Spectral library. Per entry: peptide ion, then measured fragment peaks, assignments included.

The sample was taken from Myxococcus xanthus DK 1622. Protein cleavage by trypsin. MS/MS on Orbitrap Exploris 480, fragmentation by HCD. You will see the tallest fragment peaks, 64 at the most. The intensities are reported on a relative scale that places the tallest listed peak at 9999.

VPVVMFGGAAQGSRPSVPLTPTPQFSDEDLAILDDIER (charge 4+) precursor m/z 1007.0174
Mz:296.1947; intensity:2014; annotation:b3+
Mz:312.1909; intensity:1459; annotation:internal PLT
Mz:367.2681; intensity:1069; annotation:a4+
Mz:373.1862; intensity:946; annotation:internal PQF
Mz:395.2667; intensity:3236; annotation:b4+
Mz:413.2227; intensity:1059
Mz:417.2466; intensity:1478; annotation:y3+
Mz:427.2378; intensity:1091; annotation:internal PVVM
Mz:498.3138; intensity:990; annotation:a5+
Mz:510.2889; intensity:1236; annotation:internal PLTPT
Mz:526.3024; intensity:4549; annotation:b5+
Mz:527.3151; intensity:1063
Mz:532.2692; intensity:1733; annotation:y4+
Mz:575.2422; intensity:898; annotation:internal PQFSD
Mz:647.2993; intensity:4911; annotation:y5+
Mz:673.3755; intensity:1626; annotation:b6+
Mz:679.8588; intensity:1238
Mz:744.3808; intensity:1097
Mz:760.3825; intensity:9999; annotation:y6+
Mz:772.4066; intensity:964
Mz:811.9226; intensity:1697; annotation:b17-H2O++
Mz:812.4221; intensity:1933; annotation:b17-NH3++
Mz:819.3192; intensity:1697
Mz:820.9311; intensity:6609; annotation:b17++
Mz:873.4655; intensity:7299; annotation:y7+
Mz:926.0045; intensity:2171; annotation:b19++
Mz:926.5064; intensity:3206; annotation:y8-H2O+
Mz:929.4622; intensity:1508; annotation:y16-H2O++
Mz:938.4525; intensity:5834; annotation:y16++
Mz:944.5015; intensity:7535; annotation:y8+
Mz:947.5176; intensity:2245
Mz:955.0123; intensity:947
Mz:968.0219; intensity:2610; annotation:b20-NH3++
Mz:976.5206; intensity:5535; annotation:b20++
Mz:998.5010; intensity:1408
Mz:1017.4207; intensity:1282
Mz:1018.5718; intensity:958
Mz:1037.5027; intensity:1826; annotation:y18++
Mz:1053.5262; intensity:1252
Mz:1057.5686; intensity:2656; annotation:b11+
Mz:1075.5726; intensity:2828; annotation:b22++
Mz:1165.6343; intensity:1235
Mz:1172.5905; intensity:2858
Mz:1210.5967; intensity:2715
Mz:1219.6101; intensity:1571
Mz:1267.1299; intensity:1236
Mz:1301.6599; intensity:1206; annotation:y11+
Mz:1302.6558; intensity:1452; annotation:y11+ iso1
Mz:1328.5922; intensity:1034
Mz:1357.7046; intensity:1698; annotation:b14+
Mz:1411.1619; intensity:1000
Mz:1412.1573; intensity:1394
Mz:1416.6913; intensity:2042; annotation:y12+
Mz:1479.7590; intensity:1185
Mz:1484.7596; intensity:918; annotation:y27++
Mz:1486.7646; intensity:2385
Mz:1487.7565; intensity:5164
Mz:1503.6987; intensity:3029; annotation:y13+
Mz:1541.7747; intensity:976; annotation:b16+
Mz:1640.8572; intensity:3308; annotation:b17+
Mz:1641.8309; intensity:2973
Mz:1650.7958; intensity:1894; annotation:y14+
Mz:1875.8903; intensity:2127; annotation:y16+
Mz:1952.0038; intensity:1014; annotation:b20+
Certainty: high, 99%

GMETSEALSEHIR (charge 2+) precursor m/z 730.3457
Mz:261.0916; intensity:512; annotation:internal ME
Mz:282.1057; intensity:366
Mz:288.1183; intensity:533; annotation:internal SEA
Mz:288.2032; intensity:1685; annotation:y2+
Mz:290.1139; intensity:302; annotation:a3+
Mz:300.1208; intensity:745
Mz:318.1114; intensity:3299; annotation:b3+
Mz:374.1371; intensity:451
Mz:389.1610; intensity:389
Mz:401.1452; intensity:634; annotation:b4-H2O+
Mz:411.1479; intensity:341
Mz:419.1599; intensity:1889; annotation:b4+
Mz:425.2622; intensity:2780; annotation:y3+
Mz:426.2603; intensity:413
Mz:429.1554; intensity:350
Mz:470.1686; intensity:352
Mz:477.7563; intensity:443; annotation:y8++
Mz:488.1814; intensity:1324; annotation:b5-H2O+
Mz:500.1910; intensity:352
Mz:506.1920; intensity:614; annotation:b5+
Mz:512.2565; intensity:269
Mz:518.2024; intensity:279
Mz:521.2709; intensity:1370; annotation:y9++
Mz:554.3037; intensity:2387; annotation:y4+
Mz:559.2203; intensity:349
Mz:560.2853; intensity:538
Mz:562.7811; intensity:372
Mz:571.7944; intensity:3460; annotation:y10++
Mz:599.2064; intensity:353
Mz:617.2207; intensity:791; annotation:b6-H2O+
Mz:618.3124; intensity:806
Mz:618.7978; intensity:415
Mz:624.3134; intensity:344; annotation:y5-NH3+
Mz:627.3101; intensity:2652; annotation:y11-H2O++
Mz:635.2333; intensity:595; annotation:b6+
Mz:636.3169; intensity:3664; annotation:y11++
Mz:641.3370; intensity:9999; annotation:y5+
Mz:670.2473; intensity:318
Mz:688.2592; intensity:1188; annotation:b7-H2O+
Mz:701.8336; intensity:731; annotation:y12++
Mz:706.2682; intensity:999; annotation:b7+
Mz:712.3334; intensity:982
Mz:713.3250; intensity:358
Mz:721.3416; intensity:3021; annotation:p-H2O++
Mz:754.4214; intensity:7813; annotation:y6+
Mz:801.3485; intensity:438; annotation:b8-H2O+
Mz:819.3492; intensity:514; annotation:b8+
Mz:825.4579; intensity:9970; annotation:y7+
Mz:936.4736; intensity:405
Mz:937.4642; intensity:276
Mz:954.5012; intensity:6387; annotation:y8+
Mz:1023.5355; intensity:488
Mz:1024.5007; intensity:421; annotation:y9-NH3+
Mz:1041.5333; intensity:9713; annotation:y9+
Mz:1062.5328; intensity:580
Mz:1124.5653; intensity:554; annotation:y10-H2O+
Mz:1125.5383; intensity:300
Mz:1142.5804; intensity:7696; annotation:y10+
Mz:1172.4833; intensity:604; annotation:b11+
Mz:1253.6145; intensity:768; annotation:y11-H2O+
Mz:1254.5907; intensity:352; annotation:y11-NH3+
Mz:1271.6228; intensity:2845; annotation:y11+
Mz:1285.5718; intensity:749; annotation:b12+
Mz:1286.5585; intensity:350
Certainty: high, 99%

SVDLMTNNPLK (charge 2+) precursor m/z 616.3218
Mz:301.1531; intensity:616
Mz:302.1347; intensity:7509; annotation:b3+
Mz:332.1931; intensity:1849
Mz:357.2493; intensity:2456; annotation:y3+
Mz:381.1564; intensity:517
Mz:387.2257; intensity:882; annotation:a4+
Mz:389.2533; intensity:742
Mz:399.1628; intensity:1021
Mz:415.2154; intensity:1199; annotation:b4+
Mz:416.1988; intensity:561
Mz:445.1549; intensity:769
Mz:445.2726; intensity:955
Mz:463.1667; intensity:505
Mz:471.2916; intensity:980; annotation:y4+
Mz:494.2382; intensity:559
Mz:504.2811; intensity:514
Mz:509.3081; intensity:536
Mz:511.3000; intensity:842
Mz:512.2529; intensity:815
Mz:523.7637; intensity:476
Mz:528.2764; intensity:2386
Mz:548.2467; intensity:1060
Mz:558.2404; intensity:811
Mz:559.9634; intensity:534
Mz:560.3038; intensity:1860
Mz:576.2551; intensity:597
Mz:583.8381; intensity:657
Mz:584.3365; intensity:752
Mz:585.3355; intensity:1124; annotation:y5+
Mz:591.3099; intensity:1360
Mz:606.8278; intensity:651
Mz:607.3190; intensity:785; annotation:p-H2O++
Mz:613.3741; intensity:572
Mz:638.3965; intensity:479
Mz:641.3627; intensity:1915
Mz:655.4143; intensity:9999
Mz:686.3846; intensity:5522; annotation:y6+
Mz:689.3151; intensity:819
Mz:704.3989; intensity:504
Mz:705.3802; intensity:1767
Mz:728.3812; intensity:551
Mz:741.3733; intensity:1795
Mz:742.3916; intensity:550
Mz:768.5037; intensity:1544
Mz:791.4296; intensity:689
Mz:799.4187; intensity:497; annotation:y7-H2O+
Mz:809.9210; intensity:546
Mz:817.4236; intensity:6777; annotation:y7+
Mz:818.4375; intensity:2998
Mz:839.4321; intensity:2585
Mz:846.4533; intensity:691
Mz:867.4224; intensity:1039
Mz:875.4706; intensity:524
Mz:915.5311; intensity:801
Mz:930.5109; intensity:2285; annotation:y8+
Mz:931.5025; intensity:1268
Mz:965.5408; intensity:578
Mz:991.5066; intensity:1326
Mz:992.5316; intensity:691
Mz:998.5148; intensity:583
Mz:1022.5527; intensity:779
Mz:1027.5452; intensity:583
Mz:1045.5355; intensity:8710; annotation:y9+
Mz:1119.6187; intensity:648
Certainty: high, 99%

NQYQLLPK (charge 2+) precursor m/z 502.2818
Mz:274.1870; intensity:1746
Mz:276.1563; intensity:818
Mz:281.0512; intensity:3289
Mz:285.0876; intensity:1196
Mz:288.2019; intensity:1210
Mz:292.1293; intensity:3720
Mz:299.0620; intensity:4036
Mz:327.0961; intensity:1118
Mz:344.1225; intensity:1613
Mz:344.9777; intensity:1234
Mz:355.2355; intensity:1052
Mz:357.2503; intensity:4426; annotation:y3+
Mz:372.1181; intensity:2364
Mz:389.1452; intensity:1034; annotation:b3-NH3+
Mz:403.1594; intensity:1421
Mz:405.2137; intensity:4923
Mz:406.1729; intensity:1229; annotation:b3+
Mz:415.0372; intensity:2603
Mz:431.2375; intensity:943
Mz:436.2574; intensity:1977
Mz:441.1436; intensity:1036
Mz:452.7185; intensity:1358
Mz:453.2329; intensity:1498
Mz:458.1659; intensity:1067
Mz:470.3346; intensity:2858; annotation:y4+
Mz:471.2714; intensity:839
Mz:484.7639; intensity:2449
Mz:485.2599; intensity:3907
Mz:499.1927; intensity:1394
Mz:500.1805; intensity:1243
Mz:516.2374; intensity:843
Mz:518.2952; intensity:1182
Mz:560.2826; intensity:1069
Mz:581.3687; intensity:1927; annotation:y5-NH3+
Mz:598.3936; intensity:4143; annotation:y5+
Mz:612.2748; intensity:1261
Mz:613.2601; intensity:1227
Mz:617.3271; intensity:1028
Mz:628.3106; intensity:920
Mz:631.3459; intensity:1200
Mz:646.3842; intensity:871
Mz:647.3982; intensity:1006
Mz:648.3941; intensity:1505
Mz:661.3302; intensity:3657
Mz:676.3702; intensity:2114
Mz:726.3569; intensity:791
Mz:730.4044; intensity:1188
Mz:745.4079; intensity:1159
Mz:756.3708; intensity:2478
Mz:757.3664; intensity:4662
Mz:759.4169; intensity:1051
Mz:761.4559; intensity:9999; annotation:y6+
Mz:763.4174; intensity:1657
Mz:774.4149; intensity:7945
Mz:775.4318; intensity:5151
Mz:776.4246; intensity:7259
Mz:777.4247; intensity:9779
Mz:803.4435; intensity:879
Mz:872.4937; intensity:846; annotation:y7-NH3+
Mz:889.5139; intensity:1382; annotation:y7+
Mz:890.5119; intensity:3325
Mz:899.4985; intensity:3415
Mz:904.4326; intensity:1315
Mz:905.4477; intensity:1370
Certainty: high, 99%

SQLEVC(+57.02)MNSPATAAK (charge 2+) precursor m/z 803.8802
Mz:270.1453; intensity:459; annotation:internal PAT
Mz:276.1667; intensity:413
Mz:286.1761; intensity:1190
Mz:289.1873; intensity:911; annotation:y3+
Mz:312.1567; intensity:381; annotation:b3-NH3+
Mz:329.1820; intensity:3920; annotation:b3+
Mz:342.2013; intensity:837; annotation:internal LEV
Mz:371.1394; intensity:331
Mz:375.2353; intensity:893
Mz:390.2337; intensity:809; annotation:y4+
Mz:399.1899; intensity:367
Mz:415.2211; intensity:530
Mz:423.1887; intensity:364
Mz:430.2309; intensity:711; annotation:a4+
Mz:440.2150; intensity:688; annotation:b4-H2O+
Mz:441.1975; intensity:683; annotation:b4-NH3+
Mz:458.2249; intensity:3509; annotation:b4+
Mz:504.2819; intensity:617
Mz:529.2972; intensity:446; annotation:a5+
Mz:539.2787; intensity:613; annotation:b5-H2O+
Mz:557.2920; intensity:1165; annotation:b5+
Mz:558.3246; intensity:2854; annotation:y6+
Mz:570.3254; intensity:927
Mz:575.2739; intensity:671; annotation:y11++
Mz:596.8200; intensity:1308
Mz:600.3030; intensity:402
Mz:634.3208; intensity:925
Mz:645.3582; intensity:1765; annotation:y7+
Mz:651.3470; intensity:975
Mz:652.3391; intensity:669
Mz:661.3428; intensity:1480
Mz:687.3448; intensity:378
Mz:696.3375; intensity:434; annotation:y13++
Mz:696.8578; intensity:4692
Mz:705.3607; intensity:726
Mz:742.3788; intensity:349; annotation:y8-NH3+
Mz:751.3774; intensity:381
Mz:753.4010; intensity:662
Mz:759.3985; intensity:2873; annotation:y8+
Mz:776.4288; intensity:1160
Mz:780.3882; intensity:1843
Mz:781.9111; intensity:587
Mz:786.4128; intensity:1123
Mz:794.9168; intensity:1278
Mz:795.4188; intensity:1447
Mz:795.9065; intensity:565
Mz:827.4601; intensity:756
Mz:879.4567; intensity:2658
Mz:890.4406; intensity:3006; annotation:y9+
Mz:956.4946; intensity:427
Mz:961.5519; intensity:348
Mz:1007.5519; intensity:1843
Mz:1033.4434; intensity:750; annotation:y10-NH3+
Mz:1050.4708; intensity:9999; annotation:y10+
Mz:1077.5305; intensity:540
Mz:1132.5249; intensity:367
Mz:1135.6121; intensity:607
Mz:1149.5394; intensity:6063; annotation:y11+
Mz:1192.6321; intensity:2430
Mz:1260.5762; intensity:504; annotation:y12-H2O+
Mz:1278.5813; intensity:4731; annotation:y12+
Mz:1321.6715; intensity:957
Mz:1391.6685; intensity:3262; annotation:y13+
Mz:1392.6924; intensity:2859
Certainty: high, 99%